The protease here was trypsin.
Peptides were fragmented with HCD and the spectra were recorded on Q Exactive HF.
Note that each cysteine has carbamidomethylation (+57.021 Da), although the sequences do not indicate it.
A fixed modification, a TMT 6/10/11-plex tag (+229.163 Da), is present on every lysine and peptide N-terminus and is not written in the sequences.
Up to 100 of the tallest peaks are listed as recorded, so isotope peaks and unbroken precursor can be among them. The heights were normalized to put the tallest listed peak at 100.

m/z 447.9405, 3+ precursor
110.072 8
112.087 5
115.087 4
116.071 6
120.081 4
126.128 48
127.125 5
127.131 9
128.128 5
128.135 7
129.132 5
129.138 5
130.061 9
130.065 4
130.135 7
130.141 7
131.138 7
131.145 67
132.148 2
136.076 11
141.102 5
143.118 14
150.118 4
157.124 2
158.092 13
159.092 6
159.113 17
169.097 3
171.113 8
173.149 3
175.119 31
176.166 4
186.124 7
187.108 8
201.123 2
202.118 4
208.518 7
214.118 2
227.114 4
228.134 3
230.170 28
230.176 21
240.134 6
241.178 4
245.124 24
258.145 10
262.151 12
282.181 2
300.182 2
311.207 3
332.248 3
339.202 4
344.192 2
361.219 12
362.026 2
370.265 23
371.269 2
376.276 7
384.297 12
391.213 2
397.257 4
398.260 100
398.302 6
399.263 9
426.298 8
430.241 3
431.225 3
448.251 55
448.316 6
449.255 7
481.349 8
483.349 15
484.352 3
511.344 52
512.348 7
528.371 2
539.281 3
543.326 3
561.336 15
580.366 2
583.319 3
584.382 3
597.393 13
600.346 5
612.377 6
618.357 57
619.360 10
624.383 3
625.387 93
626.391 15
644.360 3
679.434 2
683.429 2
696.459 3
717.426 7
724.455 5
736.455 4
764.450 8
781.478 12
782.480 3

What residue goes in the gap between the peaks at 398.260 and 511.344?
The residue matching the gap of 113.084 is leucine or isoleucine (L/I), residue mass 113.084.

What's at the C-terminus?
Residue: arginine (R).

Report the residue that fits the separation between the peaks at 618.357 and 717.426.
Observed difference: 99.069. Matching residue: valine (V). Residue mass: 99.068.

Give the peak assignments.
175.119: y1 +R
262.151: y2 +S
361.219: y3 +V
561.336: y5 +LS
618.357: y6 +G
717.426: y7 +V
339.202: y10 3+ +AIN
398.260: b2 +PA
511.344: b3 +I
625.387: b4 +N
724.455: b5 +V
781.478: b6 +G
158.092: y1-NH3
245.124: y2-NH3
344.192: y3-NH3
430.241: y4-H2O
431.225: y4-NH3
543.326: y5-H2O
600.346: y6-H2O
764.450: b6-NH3
370.265: a2
483.349: a3
597.393: a4
696.459: a5
143.118: GL-CO internal
159.113: SV-CO internal
169.097: SV-H2O internal
171.113: GL internal
186.124: NV-CO internal
187.108: SV internal
201.123: LS internal
214.118: NV internal
228.134: IN internal
240.134: GLS-H2O internal
258.145: GLS internal
112.087: imm(R-NH3)
230.170: cleaved tag
126.128: reporter ion
127.125: reporter ion
127.131: reporter ion
128.128: reporter ion
128.135: reporter ion
129.132: reporter ion
129.138: reporter ion
130.135: reporter ion
130.141: reporter ion
131.138: reporter ion
131.145: reporter ion
132.148: reporter ion M+1
371.269: a2 M+1
399.263: b2 M+1
484.352: a3 M+1
512.348: b3 M+1
619.360: y6 M+1
626.391: b4 M+1
782.480: b6 M+1

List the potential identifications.
  PAINVGLSVSR 99%